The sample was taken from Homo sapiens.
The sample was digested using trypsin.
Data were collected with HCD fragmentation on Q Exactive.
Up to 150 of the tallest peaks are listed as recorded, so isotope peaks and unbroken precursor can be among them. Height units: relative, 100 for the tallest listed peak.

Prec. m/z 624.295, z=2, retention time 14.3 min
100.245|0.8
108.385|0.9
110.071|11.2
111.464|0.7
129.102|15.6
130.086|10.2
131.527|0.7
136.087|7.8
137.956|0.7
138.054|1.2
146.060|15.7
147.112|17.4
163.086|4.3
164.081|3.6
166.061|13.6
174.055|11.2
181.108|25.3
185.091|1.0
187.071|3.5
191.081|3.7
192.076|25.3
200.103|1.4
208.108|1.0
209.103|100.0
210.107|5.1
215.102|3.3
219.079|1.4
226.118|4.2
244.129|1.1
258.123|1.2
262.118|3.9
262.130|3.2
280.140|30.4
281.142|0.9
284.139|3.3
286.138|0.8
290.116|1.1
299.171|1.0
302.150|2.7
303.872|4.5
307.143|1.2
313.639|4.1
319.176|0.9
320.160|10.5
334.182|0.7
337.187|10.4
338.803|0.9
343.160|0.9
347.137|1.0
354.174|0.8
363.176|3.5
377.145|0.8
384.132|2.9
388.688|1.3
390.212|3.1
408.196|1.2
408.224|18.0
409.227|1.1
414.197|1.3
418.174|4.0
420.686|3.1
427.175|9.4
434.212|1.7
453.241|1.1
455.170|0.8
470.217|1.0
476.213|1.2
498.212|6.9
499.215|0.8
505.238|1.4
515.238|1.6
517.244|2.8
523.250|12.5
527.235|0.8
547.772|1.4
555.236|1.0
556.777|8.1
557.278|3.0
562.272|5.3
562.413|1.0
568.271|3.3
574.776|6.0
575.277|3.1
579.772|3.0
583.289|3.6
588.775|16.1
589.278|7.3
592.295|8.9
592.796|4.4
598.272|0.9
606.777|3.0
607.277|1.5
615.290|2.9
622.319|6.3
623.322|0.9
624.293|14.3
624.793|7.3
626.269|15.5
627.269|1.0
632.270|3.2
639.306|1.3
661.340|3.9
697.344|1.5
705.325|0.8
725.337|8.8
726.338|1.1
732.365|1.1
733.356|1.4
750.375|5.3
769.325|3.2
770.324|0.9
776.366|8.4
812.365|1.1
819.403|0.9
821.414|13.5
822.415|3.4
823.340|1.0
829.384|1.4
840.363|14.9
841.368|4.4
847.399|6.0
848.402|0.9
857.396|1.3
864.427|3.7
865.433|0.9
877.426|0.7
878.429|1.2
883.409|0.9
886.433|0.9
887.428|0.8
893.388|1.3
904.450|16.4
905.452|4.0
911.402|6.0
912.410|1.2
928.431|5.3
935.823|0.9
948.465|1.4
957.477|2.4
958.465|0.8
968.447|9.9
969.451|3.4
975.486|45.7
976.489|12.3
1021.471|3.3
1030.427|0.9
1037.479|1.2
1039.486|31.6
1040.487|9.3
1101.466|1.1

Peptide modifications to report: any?
Yes, namely oxidation on M4 and oxidation to kynurenine on W10.

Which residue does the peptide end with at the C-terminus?
The residue is lysine (K).

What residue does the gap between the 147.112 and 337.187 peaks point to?
A gap of 190.075 fits tryptophan (W) with oxidation to kynurenine, residue mass 190.074.

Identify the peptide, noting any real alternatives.
AHAM(ox)AQVDAW(kyn)K
Probability: 0.90

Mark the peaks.
immonium H 110.071 | y1-H2O 129.102 | y1-NH3 130.086 | y1 147.112 | a2 181.108 | internal DA 187.071 | internal AQ 200.103 | b2 209.103 | b2 iso1 210.107 | internal VD 215.102 | internal AM(ox) 219.079 | internal AW(kyn) 262.118 | b3-H2O 262.130 | b3 280.140 | b3 iso1 281.142 | internal VDA 286.138 | internal AM(ox)A 290.116 | internal AQV 299.171 | b6++ 313.639 | y2-H2O 319.176 | y2-NH3 320.160 | y2 337.187 | internal QVD 343.160 | internal M(ox)AQ 347.137 | b7++ 363.176 | internal DAW(kyn) 377.145 | y3-H2O 390.212 | y3 408.224 | y3 iso1 409.227 | internal AQVD 414.197 | internal AM(ox)AQ 418.174 | b8++ 420.686 | b4 427.175 | b5-CH4SO 434.212 | a5 470.217 | y8-NH3++ 476.213 | b5 498.212 | b5 iso1 499.215 | y4-H2O 505.238 | y4 523.250 | y10-CH4SO++ 556.777 | y10-CH4SO++ iso1 557.278 | b6-CH4SO 562.272 | y10-H2O++ 579.772 | y10++ 588.775 | y10++ iso1 589.278 | parent-CH4SO++ 592.295 | parent-CH4SO++ iso1 592.796 | a6 598.272 | parent-H2O++ 615.290 | y5 622.319 | y5 iso1 623.322 | parent++ 624.293 | parent++ iso1 624.793 | b6 626.269 | b6 iso1 627.269 | b7-CH4SO 661.340 | a7 697.344 | b7 725.337 | b7 iso1 726.338 | y6-H2O 732.365 | y6-NH3 733.356 | y6 750.375 | b8-CH4SO 776.366 | a8 812.365 | y7 821.414 | y7 iso1 822.415 | b8-NH3 823.340 | b8 840.363 | b8 iso1 841.368 | b9-CH4SO 847.399 | b9-CH4SO iso1 848.402 | a9 883.409 | b9-H2O 893.388 | y8-CH4SO 904.450 | y8-CH4SO iso1 905.452 | b9 911.402 | b9 iso1 912.410 | y8 968.447 | y8 iso1 969.451 | y9-CH4SO 975.486 | y9-CH4SO iso1 976.489 | y9-H2O 1021.471 | b10-CH4SO 1037.479 | y9 1039.486 | y9 iso1 1040.487 | b10 1101.466

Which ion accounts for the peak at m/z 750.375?
The ion at m/z 750.375 is y6, corresponding to the last 6 residues (QVDAWK), charge 1+.

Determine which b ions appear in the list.
b2, b3, b4, b5, b6, b7, b8, b9 and b10.

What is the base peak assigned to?
m/z 209.103 = b2; the first 2 residues (AH), charge 1+.

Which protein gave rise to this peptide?
Acyl-coenzyme A thioesterase 1 (ACOT1, Q86TX2), residues 390 to 400; number of other genes with the same peptide: 1.